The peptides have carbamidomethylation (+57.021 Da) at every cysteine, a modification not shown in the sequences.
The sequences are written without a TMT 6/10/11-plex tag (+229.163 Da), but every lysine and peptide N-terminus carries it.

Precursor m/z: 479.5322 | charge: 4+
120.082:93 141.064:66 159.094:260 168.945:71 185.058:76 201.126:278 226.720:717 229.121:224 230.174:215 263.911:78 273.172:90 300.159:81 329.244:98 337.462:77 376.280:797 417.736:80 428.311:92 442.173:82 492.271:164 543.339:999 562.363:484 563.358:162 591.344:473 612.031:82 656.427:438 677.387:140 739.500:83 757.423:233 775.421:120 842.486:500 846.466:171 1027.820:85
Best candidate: VVDLADIVANNWK 0.90
Formula: C82[13C]8H145N19[15N]2O24
Theoretical neutral mass: 1914.0980 Da
Error: +0.9 ppm
Bonds covered: 7 of 12
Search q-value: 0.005
Observed mass: 1914.100 Da
Stretches of unproven order: A5-D6, I7-N11
Explained peaks:
| m/z | ion |
|---|---|
| 376.280 | y(1) |
| 562.363 | y(2) |
| 329.244 | b(1) |
| 428.311 | b(2) |
| 543.339 | b(3) |
| 656.427 | b(4) |
| 842.486 | b(6) |
| 273.172 | y(2)-NH3 2+ |
| 201.126 | int(DL-CO) |
| 229.121 | int(DL) |
| 300.159 | int(DLA) |
| 159.094 | immonium W |
| 230.174 | tag ion |
| 563.358 | y(2) iso1 |

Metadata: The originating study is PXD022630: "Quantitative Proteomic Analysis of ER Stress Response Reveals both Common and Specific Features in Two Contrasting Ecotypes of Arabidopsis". Source organism: Arabidopsis thaliana. Sample conditions: material: whole seedlings. The protease here was trypsin. Setup: Q Exactive, HCD.